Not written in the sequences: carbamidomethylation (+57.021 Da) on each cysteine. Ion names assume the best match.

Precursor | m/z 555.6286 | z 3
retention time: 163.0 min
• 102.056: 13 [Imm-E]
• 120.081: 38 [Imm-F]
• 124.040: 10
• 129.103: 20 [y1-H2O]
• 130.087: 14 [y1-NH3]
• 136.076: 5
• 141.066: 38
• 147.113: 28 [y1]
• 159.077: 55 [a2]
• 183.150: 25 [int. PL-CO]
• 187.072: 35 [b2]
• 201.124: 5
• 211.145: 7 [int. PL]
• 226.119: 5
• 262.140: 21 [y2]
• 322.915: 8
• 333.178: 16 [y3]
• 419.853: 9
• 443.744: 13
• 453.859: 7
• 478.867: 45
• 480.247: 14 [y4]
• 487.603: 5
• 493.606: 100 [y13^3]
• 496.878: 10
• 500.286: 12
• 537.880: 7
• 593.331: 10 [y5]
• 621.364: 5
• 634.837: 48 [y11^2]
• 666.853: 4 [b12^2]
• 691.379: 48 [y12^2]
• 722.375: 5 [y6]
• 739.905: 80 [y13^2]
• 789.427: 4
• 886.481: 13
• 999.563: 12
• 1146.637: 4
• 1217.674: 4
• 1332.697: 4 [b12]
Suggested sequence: GEPLGRVSFELFADK 0.99
Elemental formula: C76H117N19O23 | Calculated mass: 1663.8570 Da | Backbone bonds with an ion: 9 of 14 | Source protein: Peptidyl-prolyl cis-trans isomerase A (PPIA, P62937) | Protein positions: 14-28 | Protein's organism: Homo sapiens | Precursor neutral mass: 1663.864 Da | Order taken from the database: G1-E2, G5-F9

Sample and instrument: The sample was prepared from Homo sapiens. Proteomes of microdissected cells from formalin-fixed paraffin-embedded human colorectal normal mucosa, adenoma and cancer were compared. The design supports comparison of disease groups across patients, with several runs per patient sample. The sample: material: colorectal tissue, microdissected cells (FFPE); clinical group: normal mucosa. Ion dissociation was performed by HCD.